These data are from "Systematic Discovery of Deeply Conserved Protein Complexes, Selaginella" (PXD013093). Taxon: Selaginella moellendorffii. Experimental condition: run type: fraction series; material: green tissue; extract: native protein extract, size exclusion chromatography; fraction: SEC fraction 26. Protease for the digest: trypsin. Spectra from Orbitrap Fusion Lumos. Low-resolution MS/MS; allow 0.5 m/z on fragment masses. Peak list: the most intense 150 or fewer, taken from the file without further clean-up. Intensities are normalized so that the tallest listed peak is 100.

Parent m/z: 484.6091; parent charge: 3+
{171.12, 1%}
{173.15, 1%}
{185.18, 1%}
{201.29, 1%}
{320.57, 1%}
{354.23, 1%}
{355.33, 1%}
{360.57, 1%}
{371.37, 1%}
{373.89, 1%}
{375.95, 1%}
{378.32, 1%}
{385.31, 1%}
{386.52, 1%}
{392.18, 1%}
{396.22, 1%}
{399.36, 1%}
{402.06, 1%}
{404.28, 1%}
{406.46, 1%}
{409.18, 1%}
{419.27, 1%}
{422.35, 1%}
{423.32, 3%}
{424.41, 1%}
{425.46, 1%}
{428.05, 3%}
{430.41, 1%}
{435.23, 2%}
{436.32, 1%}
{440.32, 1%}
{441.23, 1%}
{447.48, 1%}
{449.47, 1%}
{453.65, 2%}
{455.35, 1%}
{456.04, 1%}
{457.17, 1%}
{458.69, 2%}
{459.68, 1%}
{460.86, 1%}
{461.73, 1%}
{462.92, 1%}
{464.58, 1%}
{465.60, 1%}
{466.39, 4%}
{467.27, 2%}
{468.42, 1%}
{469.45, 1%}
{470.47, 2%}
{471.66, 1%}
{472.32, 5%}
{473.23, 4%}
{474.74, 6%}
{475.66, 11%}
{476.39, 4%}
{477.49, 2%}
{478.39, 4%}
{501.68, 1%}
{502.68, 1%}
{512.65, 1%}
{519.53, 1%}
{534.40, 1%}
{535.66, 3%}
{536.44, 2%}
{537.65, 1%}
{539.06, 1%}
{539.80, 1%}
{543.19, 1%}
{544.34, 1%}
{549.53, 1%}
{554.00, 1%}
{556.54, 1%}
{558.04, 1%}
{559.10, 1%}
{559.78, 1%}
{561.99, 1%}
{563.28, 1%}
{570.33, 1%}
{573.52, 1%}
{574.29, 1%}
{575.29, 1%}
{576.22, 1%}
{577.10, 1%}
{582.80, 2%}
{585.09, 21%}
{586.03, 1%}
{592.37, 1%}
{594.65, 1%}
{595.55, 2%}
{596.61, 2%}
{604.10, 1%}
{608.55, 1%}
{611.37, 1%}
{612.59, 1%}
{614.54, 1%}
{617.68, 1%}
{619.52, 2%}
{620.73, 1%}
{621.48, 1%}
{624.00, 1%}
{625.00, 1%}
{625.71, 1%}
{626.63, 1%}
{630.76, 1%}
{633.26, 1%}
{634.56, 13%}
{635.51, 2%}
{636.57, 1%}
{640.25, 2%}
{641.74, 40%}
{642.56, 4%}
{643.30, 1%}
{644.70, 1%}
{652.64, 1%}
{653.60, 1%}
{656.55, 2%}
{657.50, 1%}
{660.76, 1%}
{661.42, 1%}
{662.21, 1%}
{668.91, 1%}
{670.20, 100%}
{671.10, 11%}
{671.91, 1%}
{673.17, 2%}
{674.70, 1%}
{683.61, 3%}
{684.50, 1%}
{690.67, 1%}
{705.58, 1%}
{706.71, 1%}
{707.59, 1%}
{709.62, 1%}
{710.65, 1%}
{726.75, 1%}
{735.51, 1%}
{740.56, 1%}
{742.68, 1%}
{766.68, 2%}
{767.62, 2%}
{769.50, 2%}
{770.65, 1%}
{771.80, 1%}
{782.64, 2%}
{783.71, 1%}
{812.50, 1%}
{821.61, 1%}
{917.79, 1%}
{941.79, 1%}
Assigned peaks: [(423.32, "y3 +FEK"), (683.61, "y5 +FL"), (535.66, "y8++ +KEE"), (585.09, "y9++ +V"), (641.74, "y10++ +I"), (670.20, "y11++ +G"), (424.41, "y3 13C"), (684.50, "y5 13C")]
ID: IGIVKEEFLFEK (near certain, 99%)
Molecular formula: C70H110N14O19
Mass error: -1.2 ppm
Share of listed intensity explained: 45%
Cleavages seen: 6 of 11
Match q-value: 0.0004
Order not fixed by the main ion series: K5-E7, F8-L9, F10-K12